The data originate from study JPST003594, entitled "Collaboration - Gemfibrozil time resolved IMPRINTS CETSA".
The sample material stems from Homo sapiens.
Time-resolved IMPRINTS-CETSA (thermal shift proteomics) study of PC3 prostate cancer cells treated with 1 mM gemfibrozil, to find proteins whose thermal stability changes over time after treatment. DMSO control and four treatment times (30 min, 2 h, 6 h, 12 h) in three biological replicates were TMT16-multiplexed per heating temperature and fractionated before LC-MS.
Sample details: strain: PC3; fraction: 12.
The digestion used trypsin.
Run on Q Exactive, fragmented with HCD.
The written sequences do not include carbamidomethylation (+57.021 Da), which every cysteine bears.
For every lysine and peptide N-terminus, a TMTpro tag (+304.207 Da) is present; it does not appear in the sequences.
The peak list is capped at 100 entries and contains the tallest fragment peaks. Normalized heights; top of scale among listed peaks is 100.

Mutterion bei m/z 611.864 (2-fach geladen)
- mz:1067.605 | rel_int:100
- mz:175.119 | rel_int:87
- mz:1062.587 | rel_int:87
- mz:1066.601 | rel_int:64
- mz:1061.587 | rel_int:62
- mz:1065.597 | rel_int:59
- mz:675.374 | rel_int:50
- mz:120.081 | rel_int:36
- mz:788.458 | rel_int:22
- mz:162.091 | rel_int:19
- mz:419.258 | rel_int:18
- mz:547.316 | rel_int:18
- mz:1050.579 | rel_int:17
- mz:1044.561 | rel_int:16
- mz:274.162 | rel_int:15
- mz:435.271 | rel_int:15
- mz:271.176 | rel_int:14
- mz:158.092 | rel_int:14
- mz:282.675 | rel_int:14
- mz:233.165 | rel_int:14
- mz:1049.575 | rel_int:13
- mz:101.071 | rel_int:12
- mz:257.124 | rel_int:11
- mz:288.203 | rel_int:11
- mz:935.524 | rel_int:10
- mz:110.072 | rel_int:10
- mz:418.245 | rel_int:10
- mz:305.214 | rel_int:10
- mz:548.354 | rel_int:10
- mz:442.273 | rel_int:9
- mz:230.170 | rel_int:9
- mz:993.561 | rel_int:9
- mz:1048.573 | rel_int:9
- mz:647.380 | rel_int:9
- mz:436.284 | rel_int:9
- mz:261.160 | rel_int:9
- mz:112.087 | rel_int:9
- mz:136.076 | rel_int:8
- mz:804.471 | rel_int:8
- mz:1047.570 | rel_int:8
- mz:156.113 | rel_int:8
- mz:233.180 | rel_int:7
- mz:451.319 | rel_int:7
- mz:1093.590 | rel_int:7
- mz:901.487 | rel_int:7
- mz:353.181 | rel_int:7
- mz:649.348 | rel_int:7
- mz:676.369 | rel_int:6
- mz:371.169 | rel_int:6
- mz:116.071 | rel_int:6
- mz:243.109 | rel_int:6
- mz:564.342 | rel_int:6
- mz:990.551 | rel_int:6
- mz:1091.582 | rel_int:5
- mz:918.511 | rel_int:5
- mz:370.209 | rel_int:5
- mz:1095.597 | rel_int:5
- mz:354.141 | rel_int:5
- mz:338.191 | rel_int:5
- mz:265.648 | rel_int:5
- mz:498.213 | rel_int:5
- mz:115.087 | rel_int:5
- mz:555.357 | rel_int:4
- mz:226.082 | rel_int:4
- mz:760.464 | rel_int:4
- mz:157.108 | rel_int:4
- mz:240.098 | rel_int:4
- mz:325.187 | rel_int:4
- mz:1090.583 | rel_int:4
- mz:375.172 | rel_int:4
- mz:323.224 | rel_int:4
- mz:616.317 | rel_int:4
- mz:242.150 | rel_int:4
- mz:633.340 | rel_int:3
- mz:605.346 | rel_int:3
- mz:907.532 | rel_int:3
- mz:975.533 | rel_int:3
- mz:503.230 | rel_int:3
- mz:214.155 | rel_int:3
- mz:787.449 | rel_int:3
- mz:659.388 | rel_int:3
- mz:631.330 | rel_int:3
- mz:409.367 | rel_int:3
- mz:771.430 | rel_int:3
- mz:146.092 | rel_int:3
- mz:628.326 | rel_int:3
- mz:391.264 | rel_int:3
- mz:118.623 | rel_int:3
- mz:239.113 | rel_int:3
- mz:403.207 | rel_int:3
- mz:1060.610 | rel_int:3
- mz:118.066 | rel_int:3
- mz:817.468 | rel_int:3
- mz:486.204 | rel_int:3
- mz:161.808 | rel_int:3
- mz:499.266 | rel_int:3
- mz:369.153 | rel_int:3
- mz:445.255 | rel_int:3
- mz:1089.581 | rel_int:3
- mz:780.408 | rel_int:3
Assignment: NQQIFLR (99%)
Cleavages seen: 6 of 6
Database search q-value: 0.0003
Matched peaks:
mz,ion
175.12,y1
288.20,y2
435.27,y3
548.35,y4
804.47,y6
419.26,b1
547.32,b2
675.37,b3
788.46,b4
935.52,b5
157.11,y1-H2O
158.09,y1-NH3
271.18,y2-NH3
418.25,y3-NH3
659.39,y5-NH3
787.45,y6-NH3
771.43,b4-NH3
391.26,a1
647.38,a3
760.46,a4
907.53,a5
370.21,internal QQI
101.07,imm(Q)
112.09,imm(R-NH3)
120.08,imm(F)
305.21,whole tag